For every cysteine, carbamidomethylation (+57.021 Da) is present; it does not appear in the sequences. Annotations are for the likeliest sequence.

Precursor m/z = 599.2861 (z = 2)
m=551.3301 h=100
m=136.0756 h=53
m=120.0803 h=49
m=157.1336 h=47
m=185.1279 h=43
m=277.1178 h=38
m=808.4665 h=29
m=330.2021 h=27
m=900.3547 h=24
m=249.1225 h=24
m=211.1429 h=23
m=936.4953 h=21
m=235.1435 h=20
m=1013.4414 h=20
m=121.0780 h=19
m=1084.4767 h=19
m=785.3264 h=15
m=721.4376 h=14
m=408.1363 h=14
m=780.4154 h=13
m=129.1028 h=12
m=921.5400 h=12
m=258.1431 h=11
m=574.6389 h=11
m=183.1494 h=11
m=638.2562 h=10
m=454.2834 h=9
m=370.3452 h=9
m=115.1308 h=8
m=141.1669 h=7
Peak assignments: y5 638.2562, y6 +F 785.3264, y7 +D 900.3547, y8 +I 1013.4414, y9 +A 1084.4767, b2 +IA 185.1279, y1-H2O 129.1028, a2 157.1336, imm F 120.0803
Possible peptides:
1) IAIDFCEAMK	0.99
Calculated mass: 1196.5570 Da | Precursor error: +0.6 ppm | Matched intensity: 34% | Bond coverage: 5 of 9 | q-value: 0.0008 | Organism: Physcomitrium patens

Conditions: This one is from Physcomitrium patens. Sample conditions: material: protonema; treatment: low light; mixed genotypes: wild type background (plastid roGFP2 sensor line) and gr1 knockout. Proteins were proteolysed with trypsin. Note that the data were acquired on Q Exactive with HCD fragmentation.